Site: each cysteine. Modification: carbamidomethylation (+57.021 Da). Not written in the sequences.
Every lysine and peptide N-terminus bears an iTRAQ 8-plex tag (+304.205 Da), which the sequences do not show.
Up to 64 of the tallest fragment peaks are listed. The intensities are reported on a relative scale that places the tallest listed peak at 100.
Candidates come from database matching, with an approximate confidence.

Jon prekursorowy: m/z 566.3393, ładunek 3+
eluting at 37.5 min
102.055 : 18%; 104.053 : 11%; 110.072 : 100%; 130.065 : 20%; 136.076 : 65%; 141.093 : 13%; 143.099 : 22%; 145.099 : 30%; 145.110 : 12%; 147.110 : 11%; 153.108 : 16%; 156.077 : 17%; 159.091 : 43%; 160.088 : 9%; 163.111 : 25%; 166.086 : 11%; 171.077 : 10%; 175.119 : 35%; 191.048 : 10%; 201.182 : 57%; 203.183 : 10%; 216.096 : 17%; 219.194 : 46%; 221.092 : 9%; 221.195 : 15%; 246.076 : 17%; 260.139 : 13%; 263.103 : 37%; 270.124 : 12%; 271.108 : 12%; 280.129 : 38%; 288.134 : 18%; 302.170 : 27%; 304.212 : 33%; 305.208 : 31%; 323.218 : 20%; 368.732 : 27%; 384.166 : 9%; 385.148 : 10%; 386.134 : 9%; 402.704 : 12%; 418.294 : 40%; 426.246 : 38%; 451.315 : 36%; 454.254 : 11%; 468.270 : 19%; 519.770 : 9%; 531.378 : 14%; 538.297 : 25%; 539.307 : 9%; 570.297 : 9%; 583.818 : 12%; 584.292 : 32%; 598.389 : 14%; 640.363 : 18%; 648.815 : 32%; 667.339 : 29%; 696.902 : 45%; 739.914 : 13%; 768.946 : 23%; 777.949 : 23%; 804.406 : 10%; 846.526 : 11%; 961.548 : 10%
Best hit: LLSLDDEKR
Confidence in the match: almost certain
Theoretical neutral mass: 1695.9981 Da | Bond coverage: 6 of 8 | From protein: F-box protein-like protein (C7M84_010152, A0A3R7M4A6) | Location: 83-91 | Organism: Penaeus vannamei | Order not shown by the fragments: S3-D5
Fragment assignments: 418.294 = b1 | 426.246 = y4++ | 175.119 = y1 | 304.212 = y2++ | 368.732 = y3++ | 102.055 = imm. E | 640.363 = y8++ | 531.378 = b2 | 583.818 = y7++ | 846.526 = b5 | 961.548 = b6

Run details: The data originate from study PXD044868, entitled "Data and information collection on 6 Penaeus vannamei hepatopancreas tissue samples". The biological material was derived from Penaeus vannamei. Experimental condition: material: hepatopancreas; treatment: white spot syndrome virus infection; time: 12 h post infection. Protein digestion was performed with trypsin. The spectra were recorded on Q Exactive HF.